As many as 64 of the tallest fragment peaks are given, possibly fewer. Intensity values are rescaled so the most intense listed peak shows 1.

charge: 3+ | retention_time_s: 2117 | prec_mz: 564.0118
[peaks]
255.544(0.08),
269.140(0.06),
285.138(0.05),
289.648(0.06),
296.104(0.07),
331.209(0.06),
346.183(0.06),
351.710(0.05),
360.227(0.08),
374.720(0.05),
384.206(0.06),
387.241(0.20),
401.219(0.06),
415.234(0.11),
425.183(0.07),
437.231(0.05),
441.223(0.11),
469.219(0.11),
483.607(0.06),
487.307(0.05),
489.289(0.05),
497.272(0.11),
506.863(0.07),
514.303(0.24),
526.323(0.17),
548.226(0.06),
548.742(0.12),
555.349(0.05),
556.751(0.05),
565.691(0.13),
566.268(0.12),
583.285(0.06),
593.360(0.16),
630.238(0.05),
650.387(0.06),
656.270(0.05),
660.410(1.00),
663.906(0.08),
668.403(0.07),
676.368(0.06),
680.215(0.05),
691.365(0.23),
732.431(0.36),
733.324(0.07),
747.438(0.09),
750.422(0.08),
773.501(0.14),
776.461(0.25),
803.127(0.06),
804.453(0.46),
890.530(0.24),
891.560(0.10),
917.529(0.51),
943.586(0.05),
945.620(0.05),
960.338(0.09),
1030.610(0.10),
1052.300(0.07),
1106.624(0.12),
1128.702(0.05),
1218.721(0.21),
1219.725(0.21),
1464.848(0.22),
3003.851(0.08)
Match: ILHVFHGLLPGFLVK
Chance of being right: 90%
Mods: none
Chemical formula: C85H132N20O16
Theoretical neutral mass: 1689.0130 Da
Intensity explained: 45%
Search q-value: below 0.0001
Measured neutral mass: 1689.014 Da
Stretches of unproven order: V4-H6, P10-K15
Fragment ions:
- internal FLV, 360.227
- internal HVF, 384.206
- internal LPGF, 415.234
- internal VFHG, 441.223
- internal PGFLV, 514.303
- y6, 660.410
- y12^2, 663.906
- y13^2, 732.431
- b6, 747.438
- y7, 773.501
- a7, 776.461
- b7, 804.453
- b8, 917.529
- y9, 943.586
- b9, 1030.610

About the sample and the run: The sample was sourced from Homo sapiens. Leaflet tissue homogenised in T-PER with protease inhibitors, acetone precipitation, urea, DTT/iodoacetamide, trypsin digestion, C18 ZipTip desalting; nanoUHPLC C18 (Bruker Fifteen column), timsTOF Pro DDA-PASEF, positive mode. The proteins had been digested by trypsin.